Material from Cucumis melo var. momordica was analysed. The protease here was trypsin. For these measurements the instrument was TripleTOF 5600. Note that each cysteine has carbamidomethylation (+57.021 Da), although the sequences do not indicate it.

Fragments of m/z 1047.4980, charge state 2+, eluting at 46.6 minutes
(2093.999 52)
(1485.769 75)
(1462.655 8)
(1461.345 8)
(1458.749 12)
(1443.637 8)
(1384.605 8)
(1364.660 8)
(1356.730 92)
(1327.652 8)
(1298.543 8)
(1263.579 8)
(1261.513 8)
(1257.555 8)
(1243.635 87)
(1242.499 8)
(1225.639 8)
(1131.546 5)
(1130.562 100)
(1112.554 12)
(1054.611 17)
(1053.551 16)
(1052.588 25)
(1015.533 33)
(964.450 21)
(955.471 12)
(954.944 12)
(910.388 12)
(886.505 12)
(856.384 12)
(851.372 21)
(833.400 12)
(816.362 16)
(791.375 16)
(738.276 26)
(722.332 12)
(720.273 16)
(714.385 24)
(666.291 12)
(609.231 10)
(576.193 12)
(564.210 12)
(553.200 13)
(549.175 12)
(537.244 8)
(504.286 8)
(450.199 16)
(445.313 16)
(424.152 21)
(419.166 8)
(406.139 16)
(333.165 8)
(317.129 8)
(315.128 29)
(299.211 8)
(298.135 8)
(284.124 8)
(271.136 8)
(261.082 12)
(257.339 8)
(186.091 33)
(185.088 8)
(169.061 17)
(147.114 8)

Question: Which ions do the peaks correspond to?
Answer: y1 147.11, y4 445.31, y8 1015.53, y9 1130.56, y10 1243.64, y11 1356.73, y12 1485.77, y15++ 954.94, b2 186.09, b3 315.13, b5 609.23, b6 738.28, b7 851.37, b8 964.45, y9-H2O 1112.55, y10-H2O 1225.64, b2-NH3 169.06, b6-H2O 720.27, precursor 2094.00, int(AVK) 299.21, int(EYM) 424.15, int(EYME) 553.20

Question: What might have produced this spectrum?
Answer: GQEYMELLDEFMYAVKK
How sure: 99%

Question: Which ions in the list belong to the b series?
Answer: b2, b3, b5, b6, b7 and b8.

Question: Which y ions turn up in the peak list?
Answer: y1, y4, y8, y9, y10, y11, y12 and y15.

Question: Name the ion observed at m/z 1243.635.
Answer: For m/z 1243.635, the assignment is y10: the last 10 residues (LDEFMYAVKK), charge 1+.

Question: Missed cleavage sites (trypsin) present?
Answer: Yes, 1; the enzyme did not cut after K16.